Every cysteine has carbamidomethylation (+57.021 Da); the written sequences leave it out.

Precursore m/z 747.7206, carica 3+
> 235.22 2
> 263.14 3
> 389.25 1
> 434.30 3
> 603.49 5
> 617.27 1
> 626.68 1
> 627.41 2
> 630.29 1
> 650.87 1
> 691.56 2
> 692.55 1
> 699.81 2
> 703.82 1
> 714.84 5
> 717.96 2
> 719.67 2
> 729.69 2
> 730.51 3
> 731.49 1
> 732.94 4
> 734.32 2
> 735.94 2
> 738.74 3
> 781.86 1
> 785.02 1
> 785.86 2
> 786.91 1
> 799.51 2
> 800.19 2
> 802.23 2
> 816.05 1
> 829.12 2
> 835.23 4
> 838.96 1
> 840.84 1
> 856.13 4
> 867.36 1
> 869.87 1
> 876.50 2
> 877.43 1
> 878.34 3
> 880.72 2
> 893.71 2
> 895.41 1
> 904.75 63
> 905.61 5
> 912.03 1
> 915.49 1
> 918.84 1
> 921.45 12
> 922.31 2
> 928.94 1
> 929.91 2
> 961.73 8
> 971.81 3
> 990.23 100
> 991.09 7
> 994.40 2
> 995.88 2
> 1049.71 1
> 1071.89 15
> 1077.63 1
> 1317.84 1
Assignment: VYGNPILTMVEGEVK(+8.01)FEGDK(+8.01) [confident]
Calculated mass: 2240.1370 Da
From protein: Dihydroorotase (pyrC, P65905)
Position in protein: 405-424
Taxon: Staphylococcus aureus
Order taken from the database: G3-N4, L7-F16, E17-K20
Peak labels:
a2	235.22
b2	263.14
b4	434.30
y19+++	714.84
y14++	799.51
y15++	856.13
b16++	893.71
y16++	904.75
y18++	990.23
y19++	1071.89

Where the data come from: Material from Staphylococcus aureus subsp. aureus str. Newman was analysed. The peptides come from proteins digested with trypsin. Fragmentation technique: CID. Fragment tolerance: 0.5 m/z.